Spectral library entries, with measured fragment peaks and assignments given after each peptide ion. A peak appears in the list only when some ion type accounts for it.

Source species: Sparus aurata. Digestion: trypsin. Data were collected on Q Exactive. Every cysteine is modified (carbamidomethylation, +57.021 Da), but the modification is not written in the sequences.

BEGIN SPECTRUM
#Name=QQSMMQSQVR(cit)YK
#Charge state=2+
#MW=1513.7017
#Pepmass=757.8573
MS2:
327.128 [100] b3-NH3 | 310.175 [83] y2 | 129.102 [52] y1-H2O | 240.097 [50] b2-NH3
458.167 [44] b4-NH3 | 147.112 [42] y1 | 781.416 [38] y6 | 239.112 [30] b2-H2O
257.123 [29] b2 | 467.260 [28] y3 | 748.850 [25] parent-H2O²⁺ | 130.086 [23] y1-NH3
1040.514 [23] y8 | 136.075 [22] Imm-Y | 892.448 [21] y7-NH3 | 909.476 [19] y7
1258.582 [17] y10 | 216.097 [16] internal QS | 344.155 [16] b3 | 931.368 [16] b8-H2O
764.390 [16] y6-NH3 | 326.144 [15] b3-H2O | 1023.491 [14] y8-NH3 | 450.233 [14] y3-NH3
457.184 [13] b4-H2O | 260.105 [13] internal MQ | 566.326 [13] y4 | 1030.435 [11] b9-H2O
589.206 [11] b5-NH3 | 588.225 [11] b5-H2O | 292.164 [11] y2-H2O
END SPECTRUM
Confidence: fairly confident, 90%